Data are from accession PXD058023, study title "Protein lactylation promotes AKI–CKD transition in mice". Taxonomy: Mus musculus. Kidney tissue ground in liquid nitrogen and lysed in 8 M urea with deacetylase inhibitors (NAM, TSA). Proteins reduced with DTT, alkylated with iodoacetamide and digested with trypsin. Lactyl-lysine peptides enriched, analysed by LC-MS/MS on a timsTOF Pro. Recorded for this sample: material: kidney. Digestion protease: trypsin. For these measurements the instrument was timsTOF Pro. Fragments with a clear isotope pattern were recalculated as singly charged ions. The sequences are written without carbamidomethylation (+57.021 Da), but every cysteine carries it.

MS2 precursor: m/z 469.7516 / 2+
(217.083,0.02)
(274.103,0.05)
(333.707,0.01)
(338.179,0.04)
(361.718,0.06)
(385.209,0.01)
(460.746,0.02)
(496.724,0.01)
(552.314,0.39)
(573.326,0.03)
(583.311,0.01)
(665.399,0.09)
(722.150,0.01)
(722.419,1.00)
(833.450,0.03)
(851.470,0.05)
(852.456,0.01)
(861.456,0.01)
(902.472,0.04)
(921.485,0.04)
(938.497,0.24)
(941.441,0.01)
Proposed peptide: DTGLYTLR
Chance of being right: 0.90
Mods: none | Formula: C41H67N11O14 | Precursor error: +1.9 ppm | Explained intensity: 85% | Cleavages seen: 3 of 7 | Precursor neutral mass: 937.489 Da
Fragment assignments: 722.419 y6, 552.314 y4, 938.497 prec, 665.399 y5, 361.718 y6++, 274.103 b3, 460.746 prec-H2O++, 217.083 b2